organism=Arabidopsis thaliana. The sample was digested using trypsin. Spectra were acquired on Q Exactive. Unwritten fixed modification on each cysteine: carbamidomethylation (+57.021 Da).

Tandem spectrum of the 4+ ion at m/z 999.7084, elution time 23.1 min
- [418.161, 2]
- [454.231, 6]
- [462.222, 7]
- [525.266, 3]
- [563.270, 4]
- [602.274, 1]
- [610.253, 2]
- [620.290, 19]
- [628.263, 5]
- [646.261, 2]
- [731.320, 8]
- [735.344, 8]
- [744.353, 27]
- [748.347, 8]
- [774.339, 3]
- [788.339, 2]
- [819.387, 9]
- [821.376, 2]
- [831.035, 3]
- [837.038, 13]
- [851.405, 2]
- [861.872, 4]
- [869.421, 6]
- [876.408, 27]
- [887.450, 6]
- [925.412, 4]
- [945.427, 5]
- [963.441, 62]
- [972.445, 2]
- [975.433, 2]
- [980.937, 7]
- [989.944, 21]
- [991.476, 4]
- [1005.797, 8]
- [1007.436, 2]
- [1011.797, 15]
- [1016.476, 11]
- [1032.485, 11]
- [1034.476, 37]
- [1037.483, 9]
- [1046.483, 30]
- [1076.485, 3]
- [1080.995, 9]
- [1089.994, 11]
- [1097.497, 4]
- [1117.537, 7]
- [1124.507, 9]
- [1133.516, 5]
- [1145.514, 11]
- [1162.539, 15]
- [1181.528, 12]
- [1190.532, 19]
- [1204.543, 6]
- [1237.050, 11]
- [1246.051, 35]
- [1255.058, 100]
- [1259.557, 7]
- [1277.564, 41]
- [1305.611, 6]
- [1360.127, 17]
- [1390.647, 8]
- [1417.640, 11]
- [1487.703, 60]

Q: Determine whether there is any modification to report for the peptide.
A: No, none.

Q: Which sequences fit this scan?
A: EGETGATKIETSTGKDDEEISSNEPIDQASGAQGTGEEK (confidence 0.99)

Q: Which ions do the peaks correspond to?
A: 462.222 = y4, 563.270 = y5, 620.290 = y6, 748.347 = y7, 819.387 = y8, 876.408 = y9, 963.441 = y10, 1034.476 = y11, 1162.539 = y12, 1277.564 = y13, 1390.647 = y14, 1487.703 = y15, 744.353 = y15++, 646.261 = b7, 887.450 = b9, 1117.537 = b11, 1305.611 = b13, 925.412 = b18++, 989.944 = b19++, 1046.483 = b20++, 1089.994 = b21++, 1133.516 = b22++, 1190.532 = b23++, 1255.058 = b24++, 837.038 = b24+++, 1360.127 = b26++, 1417.640 = b27++, 945.427 = b27+++, 1011.797 = b29+++, 602.274 = y6-H2O, 731.320 = y7-NH3, 1145.514 = y12-NH3, 1259.557 = y13-H2O, 735.344 = y15-H2O++, 628.263 = b7-H2O, 980.937 = b19-H2O++, 1037.483 = b20-H2O++, 1080.995 = b21-H2O++, 1124.507 = b22-H2O++, 1181.528 = b23-H2O++, 1246.051 = b24-H2O++, 454.231 = internal-NEPI, 525.266 = internal-PIDQA

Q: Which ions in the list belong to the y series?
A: y4, y5, y6, y7, y8, y9, y10, y11, y12, y13, y14 and y15.